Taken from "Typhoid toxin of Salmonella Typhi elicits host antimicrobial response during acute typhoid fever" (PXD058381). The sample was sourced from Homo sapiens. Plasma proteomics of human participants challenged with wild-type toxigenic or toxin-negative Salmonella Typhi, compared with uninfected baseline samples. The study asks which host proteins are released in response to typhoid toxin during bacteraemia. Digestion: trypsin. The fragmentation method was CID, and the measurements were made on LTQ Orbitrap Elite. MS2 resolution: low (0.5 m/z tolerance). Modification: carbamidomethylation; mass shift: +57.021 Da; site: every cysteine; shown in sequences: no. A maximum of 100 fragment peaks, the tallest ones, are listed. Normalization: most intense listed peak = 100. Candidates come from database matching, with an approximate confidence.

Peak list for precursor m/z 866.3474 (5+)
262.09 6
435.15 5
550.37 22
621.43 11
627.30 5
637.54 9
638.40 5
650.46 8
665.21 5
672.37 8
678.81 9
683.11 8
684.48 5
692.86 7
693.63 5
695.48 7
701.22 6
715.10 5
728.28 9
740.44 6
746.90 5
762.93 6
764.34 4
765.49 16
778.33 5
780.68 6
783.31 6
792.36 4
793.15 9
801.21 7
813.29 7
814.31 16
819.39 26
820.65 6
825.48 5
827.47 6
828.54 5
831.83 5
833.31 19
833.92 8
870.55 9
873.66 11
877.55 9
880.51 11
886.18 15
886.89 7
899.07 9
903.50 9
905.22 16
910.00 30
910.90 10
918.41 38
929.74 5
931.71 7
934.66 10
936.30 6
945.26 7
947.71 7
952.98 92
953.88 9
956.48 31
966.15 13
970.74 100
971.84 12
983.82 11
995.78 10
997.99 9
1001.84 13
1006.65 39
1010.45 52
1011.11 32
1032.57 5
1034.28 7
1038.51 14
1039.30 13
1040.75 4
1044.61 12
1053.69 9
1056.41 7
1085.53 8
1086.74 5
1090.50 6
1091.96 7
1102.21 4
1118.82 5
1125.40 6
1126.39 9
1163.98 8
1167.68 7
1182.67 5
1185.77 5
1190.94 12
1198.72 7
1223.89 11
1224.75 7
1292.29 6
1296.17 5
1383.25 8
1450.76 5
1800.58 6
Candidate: CECGPGGHVTCQEGAACGPHEECRLEDGVQACHATGCGR via the M+1 peak
Est. probability: 0.40
Alternatives: CECGPGGHVTCQEGAACGPHEECRLEDGVQ[+0.9840]ACHATGCGR 0.25; CECGPGGHVTCQ[+0.9840]EGAACGPHEECRLEDGVQACHATGCGR 0.10
Peaks accounted for for the leading candidate: 262.09 = a2 | 550.37 = y5 | 621.43 = y6 | 637.54 = y12(2+) | 672.37 = b12(2+) | 740.44 = y7-18 | 765.49 = b14(2+) | 886.18 = y23(3+) | 910.00 = y24(3+) | 918.41 = y8 | 995.78 = y27(3+) | 1126.39 = b21(2+) | 1190.94 = b22(2+) or b32(3+)